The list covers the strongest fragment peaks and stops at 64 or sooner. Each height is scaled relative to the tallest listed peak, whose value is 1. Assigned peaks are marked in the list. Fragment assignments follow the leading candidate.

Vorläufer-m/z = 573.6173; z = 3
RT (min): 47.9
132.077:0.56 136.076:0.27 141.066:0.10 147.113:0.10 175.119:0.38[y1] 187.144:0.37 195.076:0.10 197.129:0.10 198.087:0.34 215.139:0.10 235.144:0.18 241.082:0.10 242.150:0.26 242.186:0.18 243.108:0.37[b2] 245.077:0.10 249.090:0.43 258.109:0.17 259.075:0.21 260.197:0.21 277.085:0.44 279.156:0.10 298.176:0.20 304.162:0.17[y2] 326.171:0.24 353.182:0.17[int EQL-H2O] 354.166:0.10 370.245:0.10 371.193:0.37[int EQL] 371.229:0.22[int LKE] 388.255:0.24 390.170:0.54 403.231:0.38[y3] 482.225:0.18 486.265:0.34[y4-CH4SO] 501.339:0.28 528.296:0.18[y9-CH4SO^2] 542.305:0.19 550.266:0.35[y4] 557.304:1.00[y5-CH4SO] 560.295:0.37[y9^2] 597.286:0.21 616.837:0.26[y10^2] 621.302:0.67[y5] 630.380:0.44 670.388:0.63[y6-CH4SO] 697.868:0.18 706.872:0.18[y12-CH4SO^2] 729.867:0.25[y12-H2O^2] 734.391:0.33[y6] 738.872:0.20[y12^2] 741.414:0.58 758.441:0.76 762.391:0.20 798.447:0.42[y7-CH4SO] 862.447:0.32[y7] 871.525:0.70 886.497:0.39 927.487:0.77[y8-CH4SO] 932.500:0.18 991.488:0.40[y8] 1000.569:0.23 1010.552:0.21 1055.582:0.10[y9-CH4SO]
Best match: [+57.0215]-GQEDLKEQLAM[+15.9949]VER
Match confidence: 70%

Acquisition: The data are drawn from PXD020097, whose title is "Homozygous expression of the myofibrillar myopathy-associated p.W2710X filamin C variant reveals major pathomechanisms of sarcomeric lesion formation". Source organism: Mus musculus. The sample: material: soleus muscle fiber sarcoplasm, laser-microdissected; extract: tryptic digest. Digestion enzyme: trypsin. MS instrument: Q Exactive.